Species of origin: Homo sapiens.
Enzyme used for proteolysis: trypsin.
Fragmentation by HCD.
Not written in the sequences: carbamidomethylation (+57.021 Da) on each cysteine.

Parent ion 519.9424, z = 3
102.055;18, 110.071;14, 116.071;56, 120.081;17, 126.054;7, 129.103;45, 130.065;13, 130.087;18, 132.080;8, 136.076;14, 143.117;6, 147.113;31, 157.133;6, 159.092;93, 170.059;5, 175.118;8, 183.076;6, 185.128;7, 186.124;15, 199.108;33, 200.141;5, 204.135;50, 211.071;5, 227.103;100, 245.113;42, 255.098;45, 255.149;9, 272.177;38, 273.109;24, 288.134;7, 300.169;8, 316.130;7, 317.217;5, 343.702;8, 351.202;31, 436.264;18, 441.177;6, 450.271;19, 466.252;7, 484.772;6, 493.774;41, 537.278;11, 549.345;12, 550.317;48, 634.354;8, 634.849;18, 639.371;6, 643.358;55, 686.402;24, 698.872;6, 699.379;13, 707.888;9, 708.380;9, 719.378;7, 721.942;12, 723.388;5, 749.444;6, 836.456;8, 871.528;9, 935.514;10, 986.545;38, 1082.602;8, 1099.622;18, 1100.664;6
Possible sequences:
1) (ac)-TEWLDGKHVVFGK (99%)
Chemical formula: C73H108N18O20
Precursor error: +4.3 ppm
Explained intensity: 73%
Backbone bonds with an ion: 11 of 12
Species: Homo sapiens
Peak identities:
imm(W): 159.092
a1: 116.071
y11^2: 643.358
y2: 204.135
y10^2: 550.317
y1-H2O: 129.103
b2-H2O: 255.098
a2: 245.113
y9^2: 493.774
internal WL-CO: 272.177
y9: 986.545
y3: 351.202
y1: 147.113
y6: 686.402
b2: 273.109
y4: 450.271
y11-NH3^2: 634.849
y1-NH3: 130.087
imm(E): 102.055
y8^2: 436.264
y10: 1099.622
imm(F): 120.081
y2-H2O: 186.124
imm(H): 110.071
y5: 549.345
y12^2: 707.888
y8: 871.528
y6^2: 343.702
internal WL: 300.169
y10-NH3: 1082.602
y11-H2O^2: 634.354
internal EW-CO: 288.134
internal EW: 316.130
y12-H2O^2: 698.872
b3-H2O: 441.177
y9-H2O^2: 484.772